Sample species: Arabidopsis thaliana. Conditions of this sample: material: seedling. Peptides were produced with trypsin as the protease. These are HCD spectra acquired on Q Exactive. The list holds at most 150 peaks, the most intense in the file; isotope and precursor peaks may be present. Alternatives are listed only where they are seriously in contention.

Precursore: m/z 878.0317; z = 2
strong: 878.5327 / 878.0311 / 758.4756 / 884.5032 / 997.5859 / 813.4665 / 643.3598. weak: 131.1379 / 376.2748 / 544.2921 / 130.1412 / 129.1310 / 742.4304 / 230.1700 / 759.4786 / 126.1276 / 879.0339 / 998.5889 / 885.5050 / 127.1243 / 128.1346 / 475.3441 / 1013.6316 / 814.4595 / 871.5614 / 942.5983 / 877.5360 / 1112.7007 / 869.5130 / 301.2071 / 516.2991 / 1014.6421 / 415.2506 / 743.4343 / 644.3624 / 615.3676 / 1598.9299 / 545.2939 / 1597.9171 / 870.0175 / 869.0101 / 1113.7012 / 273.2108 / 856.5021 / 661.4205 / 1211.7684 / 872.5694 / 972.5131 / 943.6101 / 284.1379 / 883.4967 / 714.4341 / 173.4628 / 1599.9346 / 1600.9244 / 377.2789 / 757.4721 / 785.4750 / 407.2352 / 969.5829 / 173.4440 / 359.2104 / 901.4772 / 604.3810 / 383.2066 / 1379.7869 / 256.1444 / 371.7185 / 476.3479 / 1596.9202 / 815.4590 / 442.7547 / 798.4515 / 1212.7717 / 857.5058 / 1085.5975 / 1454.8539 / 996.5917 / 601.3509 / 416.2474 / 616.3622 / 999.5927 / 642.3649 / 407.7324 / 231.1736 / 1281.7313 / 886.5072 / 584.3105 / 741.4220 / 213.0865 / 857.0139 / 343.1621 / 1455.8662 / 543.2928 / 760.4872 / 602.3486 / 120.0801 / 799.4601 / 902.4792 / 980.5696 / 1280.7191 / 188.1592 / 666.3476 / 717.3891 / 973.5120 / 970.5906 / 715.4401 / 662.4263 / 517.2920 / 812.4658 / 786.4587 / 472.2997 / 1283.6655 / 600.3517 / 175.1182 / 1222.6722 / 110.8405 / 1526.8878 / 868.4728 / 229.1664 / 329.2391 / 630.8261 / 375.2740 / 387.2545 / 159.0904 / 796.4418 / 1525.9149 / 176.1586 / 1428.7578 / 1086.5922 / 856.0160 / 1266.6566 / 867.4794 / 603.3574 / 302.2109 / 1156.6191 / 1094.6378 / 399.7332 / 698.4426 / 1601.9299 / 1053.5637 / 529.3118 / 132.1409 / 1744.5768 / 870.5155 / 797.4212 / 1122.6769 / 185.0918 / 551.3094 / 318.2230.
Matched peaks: [(376.2748, "y(1)"), (475.3441, "y(2)"), (661.4205, "y(3)"), (758.4756, "y(4)"), (871.5614, "y(5)"), (942.5983, "y(6)"), (1013.6316, "y(7)"), (1112.7007, "y(8)"), (1211.7684, "y(9)"), (1454.8539, "y(11)"), (301.2071, "b(1)"), (415.2506, "b(2)"), (544.2921, "b(3)"), (643.3598, "b(4)"), (742.4304, "b(5)"), (813.4665, "b(6)"), (884.5032, "b(7)"), (997.5859, "b(8)"), (1094.6378, "b(9)"), (1280.7191, "b(10)"), (1379.7869, "b(11)"), (796.4418, "b(6)-NH3"), (867.4794, "b(7)-NH3"), (980.5696, "b(8)-NH3"), (273.2108, "a(1)"), (387.2545, "a(2)"), (516.2991, "a(3)"), (615.3676, "a(4)"), (714.4341, "a(5)"), (785.4750, "a(6)"), (856.5021, "a(7)"), (869.5130, "prec-NH3²⁺"), (878.0311, "prec²⁺"), (256.1444, "int(PW-CO)"), (284.1379, "int(PW)"), (343.1621, "int(NEV)"), (383.2066, "int(PWV)"), (159.0904, "W immonium"), (230.1700, "tag ion"), (126.1276, "reporter"), (127.1243, "reporter"), (128.1346, "reporter"), (129.1310, "reporter"), (130.1412, "reporter"), (131.1379, "reporter"), (132.1409, "reporter+i"), (231.1736, "tag ion+i"), (302.2109, "b(1)+i"), (377.2789, "y(1)+i"), (476.3479, "y(2)+i"), (545.2939, "b(3)+i"), (644.3624, "b(4)+i"), (662.4263, "y(3)+i"), (715.4401, "a(5)+i"), (743.4343, "b(5)+i"), (759.4786, "y(4)+i"), (760.4872, "y(4)+2i"), (857.5058, "a(7)+i"), (870.0175, "prec-NH3²⁺+i"), (870.5155, "prec-NH3²⁺+2i"), (872.5694, "y(5)+i"), (878.5327, "prec²⁺+i"), (879.0339, "prec²⁺+2i"), (885.5050, "b(7)+i"), (886.5072, "b(7)+2i"), (943.6101, "y(6)+i"), (998.5889, "b(8)+i"), (999.5927, "b(8)+2i"), (1014.6421, "y(7)+i"), (1113.7012, "y(8)+i"), (1212.7717, "y(9)+i"), (1281.7313, "b(10)+i"), (1455.8662, "y(11)+i")]
Match: [TMT6plex]-ANEVVAALPWVK[TMT6plex] (high, 99%)
Modified residues: a TMT 6/10/11-plex tag on the N-terminus and a TMT 6/10/11-plex tag on K12
Intensity explained: 86%
Bond coverage: 11 of 11
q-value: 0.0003
From protein: Fe-S cluster assembly factor HCF101, chloroplastic (HCF101, Q6STH5)
Position in protein: 138-149
Neutral mass: 1754.049 Da
Order not shown by the fragments: none